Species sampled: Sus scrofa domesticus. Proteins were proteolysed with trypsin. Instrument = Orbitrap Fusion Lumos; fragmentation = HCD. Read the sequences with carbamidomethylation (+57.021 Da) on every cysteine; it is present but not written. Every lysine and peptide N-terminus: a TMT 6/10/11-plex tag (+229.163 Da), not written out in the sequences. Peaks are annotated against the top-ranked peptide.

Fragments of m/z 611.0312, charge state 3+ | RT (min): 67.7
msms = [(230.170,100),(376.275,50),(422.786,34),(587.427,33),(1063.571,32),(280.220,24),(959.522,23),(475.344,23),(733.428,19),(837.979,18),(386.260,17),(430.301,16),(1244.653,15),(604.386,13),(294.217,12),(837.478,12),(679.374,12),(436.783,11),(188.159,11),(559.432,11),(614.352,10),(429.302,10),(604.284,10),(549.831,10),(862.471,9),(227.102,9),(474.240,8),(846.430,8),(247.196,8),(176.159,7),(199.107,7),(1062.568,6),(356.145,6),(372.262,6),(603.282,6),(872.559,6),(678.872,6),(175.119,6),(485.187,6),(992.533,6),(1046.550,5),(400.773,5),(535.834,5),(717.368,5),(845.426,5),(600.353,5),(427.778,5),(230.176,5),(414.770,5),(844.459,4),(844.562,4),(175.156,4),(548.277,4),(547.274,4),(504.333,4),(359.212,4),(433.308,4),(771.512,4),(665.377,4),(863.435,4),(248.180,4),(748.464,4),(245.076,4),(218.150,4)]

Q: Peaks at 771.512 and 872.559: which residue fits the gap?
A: The gap equals 101.047 and corresponds to threonine (T), which has a residue mass of 101.048.

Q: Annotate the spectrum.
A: [(230.170, "tag ion"), (294.217, "b1^2"), (356.145, "int. PEE"), (376.275, "y1"), (386.260, "b3^2"), (427.778, "b4-H2O^2"), (436.783, "b4^2"), (475.344, "y2"), (485.187, "int. PEEE"), (549.831, "b6^2"), (559.432, "a1"), (587.427, "b1"), (604.386, "y3"), (614.352, "b7^2"), (678.872, "b8^2"), (733.428, "y4"), (771.512, "b3"), (844.459, "y5-H2O"), (844.562, "a4"), (862.471, "y5"), (872.559, "b4"), (959.522, "y6"), (1244.653, "y9")]

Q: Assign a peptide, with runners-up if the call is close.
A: KPSTPEEEVK (0.99)

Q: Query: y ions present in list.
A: y1, y2, y3, y4, y5, y6 and y9.

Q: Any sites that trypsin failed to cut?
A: The peptide contains none.

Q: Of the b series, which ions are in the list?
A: b1, b3, b4, b6, b7 and b8.

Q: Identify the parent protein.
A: Collagen alpha-1(XIV) chain (A0A480LFD9), residues 158 to 167 (not unique: other genes encoding it, 24).